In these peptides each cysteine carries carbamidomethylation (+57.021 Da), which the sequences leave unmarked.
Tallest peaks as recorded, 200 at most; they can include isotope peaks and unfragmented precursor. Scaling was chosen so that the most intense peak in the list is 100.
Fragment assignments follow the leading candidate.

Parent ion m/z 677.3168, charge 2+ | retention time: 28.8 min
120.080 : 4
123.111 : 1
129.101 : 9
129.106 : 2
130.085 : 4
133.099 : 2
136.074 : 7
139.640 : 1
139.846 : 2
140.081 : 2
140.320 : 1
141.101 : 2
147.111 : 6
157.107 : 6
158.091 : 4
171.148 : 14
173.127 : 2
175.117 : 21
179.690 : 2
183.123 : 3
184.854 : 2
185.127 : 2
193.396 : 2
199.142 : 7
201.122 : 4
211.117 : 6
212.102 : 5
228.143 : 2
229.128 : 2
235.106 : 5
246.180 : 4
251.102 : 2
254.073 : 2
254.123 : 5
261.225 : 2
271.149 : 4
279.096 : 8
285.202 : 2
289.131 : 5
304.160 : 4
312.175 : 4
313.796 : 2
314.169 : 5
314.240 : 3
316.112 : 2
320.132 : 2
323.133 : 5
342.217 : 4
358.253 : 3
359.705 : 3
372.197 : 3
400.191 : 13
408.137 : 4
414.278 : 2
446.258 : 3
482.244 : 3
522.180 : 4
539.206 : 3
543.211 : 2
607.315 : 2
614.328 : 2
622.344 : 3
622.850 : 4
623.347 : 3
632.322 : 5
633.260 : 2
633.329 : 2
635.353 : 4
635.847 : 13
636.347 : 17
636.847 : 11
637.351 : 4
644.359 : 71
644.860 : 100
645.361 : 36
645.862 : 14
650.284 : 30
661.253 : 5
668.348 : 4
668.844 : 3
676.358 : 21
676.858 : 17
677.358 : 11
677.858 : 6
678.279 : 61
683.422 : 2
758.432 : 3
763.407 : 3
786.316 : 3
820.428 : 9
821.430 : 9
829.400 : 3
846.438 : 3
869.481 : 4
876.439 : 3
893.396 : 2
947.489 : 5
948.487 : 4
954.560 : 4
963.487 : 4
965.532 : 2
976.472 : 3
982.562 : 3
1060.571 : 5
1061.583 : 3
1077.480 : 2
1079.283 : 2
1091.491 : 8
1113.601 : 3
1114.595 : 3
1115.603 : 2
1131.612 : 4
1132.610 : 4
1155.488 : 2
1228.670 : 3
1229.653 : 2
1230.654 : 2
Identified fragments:
| m/z | ion |
|---|---|
| 120.080 | imm F |
| 129.101 | y1-H2O |
| 130.085 | y1-NH3 |
| 147.111 | y1 |
| 171.148 | a2 |
| 199.142 | b2 |
| 246.180 | y2 |
| 314.169 | b3 |
| 446.258 | y4 |
| 632.322 | y6 |
| 633.329 | y6 M+1 |
| 829.400 | y8-CH4SO |
| 893.396 | y8 |
| 976.472 | y9-CH4SO |
| 1091.491 | y10-CH4SO |
| 1155.488 | y10 |
Suggested sequence: VVDFNM[+15.9949]ADAEVK
Assignment confidence: 0.90
Next best: none
Modifications: oxidation on M6 | Chemical formula: C58H92N14O21S | Monoisotopic mass: 1352.6282 Da | Error: -6.8 ppm | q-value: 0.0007 | Source protein: Acetate--CoA ligase (Fjoh_2859, A5FFY2) | Position in protein: 44-55 | Organism: Flavobacterium johnsoniae | Residues whose order the peaks leave open: N5-M6, A7-D8, A9-E10

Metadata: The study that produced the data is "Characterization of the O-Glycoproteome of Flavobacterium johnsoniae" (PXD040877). Sample from Flavobacterium johnsoniae UW101. Sample details: strain: UW101; material: soluble fraction; extract: SDS-PAGE gel bands, trypsin digest. Protease used: trypsin. MS instrument: Orbitrap Fusion Lumos.